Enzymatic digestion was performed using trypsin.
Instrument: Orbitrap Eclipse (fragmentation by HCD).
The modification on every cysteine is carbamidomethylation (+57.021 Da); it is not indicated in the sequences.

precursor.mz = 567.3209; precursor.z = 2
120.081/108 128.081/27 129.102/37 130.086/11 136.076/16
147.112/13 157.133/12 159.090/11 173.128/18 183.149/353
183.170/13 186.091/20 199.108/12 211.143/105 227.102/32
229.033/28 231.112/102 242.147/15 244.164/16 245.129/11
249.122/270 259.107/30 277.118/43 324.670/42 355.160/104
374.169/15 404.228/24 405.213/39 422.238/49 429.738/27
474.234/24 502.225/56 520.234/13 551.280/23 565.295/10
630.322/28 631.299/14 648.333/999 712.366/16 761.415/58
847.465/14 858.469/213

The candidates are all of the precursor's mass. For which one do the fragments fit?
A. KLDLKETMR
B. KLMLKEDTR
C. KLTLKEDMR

B, which is KLMLKEDTR. b and y ions matched in the spectrum: 0 for A, 6 for B and 0 for C.

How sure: 0.90
Matched peaks: {"y4": 520.234, "y5": 648.333, "y5++": 324.670, "y6": 761.415, "b7": 858.469, "b7++": 429.738, "y3-NH3": 374.169, "y4-H2O": 502.225, "y5-H2O": 630.322, "y5-NH3": 631.299, "LM internal": 245.129}